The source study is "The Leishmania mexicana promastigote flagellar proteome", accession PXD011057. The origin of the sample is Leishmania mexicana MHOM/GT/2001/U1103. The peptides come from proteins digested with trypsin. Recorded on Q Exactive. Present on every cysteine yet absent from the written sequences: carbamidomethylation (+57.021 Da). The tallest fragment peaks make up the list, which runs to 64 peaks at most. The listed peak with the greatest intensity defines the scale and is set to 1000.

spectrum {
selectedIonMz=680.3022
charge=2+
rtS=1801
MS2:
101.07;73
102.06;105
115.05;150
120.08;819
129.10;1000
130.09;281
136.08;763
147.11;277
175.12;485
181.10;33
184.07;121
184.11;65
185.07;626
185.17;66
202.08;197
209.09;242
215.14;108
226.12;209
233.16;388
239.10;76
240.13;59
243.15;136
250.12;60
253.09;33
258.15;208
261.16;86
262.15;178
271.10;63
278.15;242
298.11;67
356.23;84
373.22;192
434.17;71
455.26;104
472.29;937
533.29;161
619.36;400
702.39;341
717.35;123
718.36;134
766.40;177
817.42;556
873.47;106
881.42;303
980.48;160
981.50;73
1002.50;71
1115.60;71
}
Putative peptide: GGSNYDM(ox)FPLSR [almost certain, 99%]
Molecular formula: C58H86N16O20S
Monoisotopic mass: 1358.5925 Da
Error: -2.0 ppm
Bonds covered: 8 of 11
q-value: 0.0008
Protein: Uncharacterized protein (LMXM_33_0390, E9B4K7)
Taxon: Leishmania mexicana
Neutral mass: 1358.590 Da
Ion assignments:
115.05: b2+
120.08: imm. F
136.08: imm. Y
175.12: y1+
184.07: b3-H2O+
202.08: b3+
262.15: y2+
298.11: b4-H2O+
455.26: y4-NH3+
472.29: y4+
619.36: y5+
702.39: y6-CH4SO+
766.40: y6+
817.42: y7-CH4SO+
881.42: y7+
980.48: y8-CH4SO+